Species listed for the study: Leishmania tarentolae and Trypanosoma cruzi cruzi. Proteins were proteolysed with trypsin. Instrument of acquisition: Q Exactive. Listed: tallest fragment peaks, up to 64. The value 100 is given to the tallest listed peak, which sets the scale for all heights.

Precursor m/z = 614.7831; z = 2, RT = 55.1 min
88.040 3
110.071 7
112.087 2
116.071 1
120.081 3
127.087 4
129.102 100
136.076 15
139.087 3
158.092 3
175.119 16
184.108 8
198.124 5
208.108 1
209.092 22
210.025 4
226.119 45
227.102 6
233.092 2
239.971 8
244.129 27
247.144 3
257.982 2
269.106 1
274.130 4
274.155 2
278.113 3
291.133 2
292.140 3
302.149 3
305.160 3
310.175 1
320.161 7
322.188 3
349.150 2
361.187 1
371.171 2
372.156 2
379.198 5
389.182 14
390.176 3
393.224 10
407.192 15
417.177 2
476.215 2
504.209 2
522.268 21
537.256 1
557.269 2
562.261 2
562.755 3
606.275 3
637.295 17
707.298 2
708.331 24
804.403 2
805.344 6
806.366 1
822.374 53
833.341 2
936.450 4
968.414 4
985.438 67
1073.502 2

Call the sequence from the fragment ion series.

Precursor neutral mass is 1227.552 Da (m/z 614.7831, charge state 2+).

For the y series, read from the C-terminus and start from water plus a proton (19.018):
y1 175.119: +156.101 = R
y2 322.188: +147.069 = F
y3 393.224: +71.036 = A
y4 522.268: +129.044 = E
y5 637.295: +115.027 = D
y6 708.331: +71.036 = A
y7 822.374: +114.043 = N
y8 985.438: +163.064 = Y
Difference between MH+ and the last y ion: 243.12 = a gap that may be D + K, or R + S (this step gives no order)

Here is the b series, read from the N-terminus and starting from a proton (1.007):
b2 244.129: +243.122 = a gap that may be D + K, or R + S (this step gives no order)
b3 407.192: +163.063 = Y
b? 707.298: +300.106 = a gap that may be H + Y, or N + W (this step gives no order)

Putting the steps together: [243.122]YNADEAFR. This is not a full sequence.

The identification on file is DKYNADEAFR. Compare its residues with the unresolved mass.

DK weighs 243.122, for the gap of 243.122.
The peptide's calculated mass is 1227.552 Da.

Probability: 99%
Fragment matches: 985.438 = y_8 | 822.374 = y_7 | 226.119 = b_2-H2O | 244.129 = b_2 | 708.331 = y_6 | 522.268 = y_4 | 637.295 = y_5 | 175.119 = y_1 | 407.192 = b_3 | 136.076 = imm. Y | 389.182 = b_3-H2O | 393.224 = y_3 | 227.102 = b_2-NH3 | 805.344 = y_7-NH3 | 379.198 = a_3 | 968.414 = y_8-NH3 | 322.188 = y_2 | 606.275 = prec-NH3²⁺ | 88.040 = a_1 | 278.113 = int YN | 158.092 = y_1-NH3 | 305.160 = y_2-NH3 | 120.081 = imm. F | 557.269 = y_9²⁺ | 504.209 = b_4-NH3 | 112.087 = imm. R-NH3 | 707.298 = b_6 | 349.150 = int YNA